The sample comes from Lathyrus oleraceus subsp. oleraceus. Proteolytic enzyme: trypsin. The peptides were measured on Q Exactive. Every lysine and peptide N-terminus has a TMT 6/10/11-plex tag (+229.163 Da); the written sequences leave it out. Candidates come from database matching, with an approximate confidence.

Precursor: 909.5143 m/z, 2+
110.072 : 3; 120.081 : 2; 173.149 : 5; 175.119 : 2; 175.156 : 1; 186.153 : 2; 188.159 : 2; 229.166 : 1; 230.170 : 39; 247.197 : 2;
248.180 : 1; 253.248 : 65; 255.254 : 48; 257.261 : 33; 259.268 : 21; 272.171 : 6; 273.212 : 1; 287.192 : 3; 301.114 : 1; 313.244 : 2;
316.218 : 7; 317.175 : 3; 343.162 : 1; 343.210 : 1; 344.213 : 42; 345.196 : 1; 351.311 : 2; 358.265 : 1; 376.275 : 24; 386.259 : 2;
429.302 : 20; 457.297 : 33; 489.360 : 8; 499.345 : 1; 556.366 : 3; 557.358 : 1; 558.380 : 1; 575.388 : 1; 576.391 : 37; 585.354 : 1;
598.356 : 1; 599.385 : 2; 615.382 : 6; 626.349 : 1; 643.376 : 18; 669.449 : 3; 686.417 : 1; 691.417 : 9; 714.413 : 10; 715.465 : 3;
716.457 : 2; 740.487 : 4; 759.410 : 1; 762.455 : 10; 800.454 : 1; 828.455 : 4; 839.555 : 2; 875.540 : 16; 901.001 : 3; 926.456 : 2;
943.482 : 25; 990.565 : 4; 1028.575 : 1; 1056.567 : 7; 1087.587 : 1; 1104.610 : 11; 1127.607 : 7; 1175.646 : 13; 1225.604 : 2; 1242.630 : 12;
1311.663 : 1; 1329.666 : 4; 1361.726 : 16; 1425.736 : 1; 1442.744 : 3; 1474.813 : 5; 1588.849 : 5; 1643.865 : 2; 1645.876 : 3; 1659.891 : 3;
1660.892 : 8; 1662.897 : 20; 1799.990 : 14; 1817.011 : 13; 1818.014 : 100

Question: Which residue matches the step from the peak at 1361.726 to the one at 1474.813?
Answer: The step is 113.087; leucine or isoleucine (L/I) has residue mass 113.084 and matches it.

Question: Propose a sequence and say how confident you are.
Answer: NIWANDLADSLK
ID confidence: 0.99

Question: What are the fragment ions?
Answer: 376.275 y1, 489.360 y2, 576.391 y3, 691.417 y4, 762.455 y5, 875.540 y6, 990.565 y7, 1104.610 y8, 1175.646 y9, 1361.726 y10, 1474.813 y11, 344.213 b1, 457.297 b2, 643.376 b3, 714.413 b4, 828.455 b5, 943.482 b6, 1056.567 b7, 1127.607 b8, 1242.630 b9, 1329.666 b10, 1442.744 b11, 358.265 y1-H2O, 558.380 y3-H2O, 1087.587 y8-NH3, 626.349 b3-NH3, 926.456 b6-NH3, 1225.604 b9-NH3, 1311.663 b10-H2O, 316.218 a1, 429.302 a2, 615.382 a3, 686.417 a4, 1028.575 a7, 901.001 parent-NH3++, 1818.014 parent, 301.114 int(AND), 343.162 int(NDL), 230.170 tag ion

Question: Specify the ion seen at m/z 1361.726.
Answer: The ion observed at m/z 1361.726 is y10. It represents the last 10 residues (WANDLADSLK), charge 1+.

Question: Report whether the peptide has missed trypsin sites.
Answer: No, none.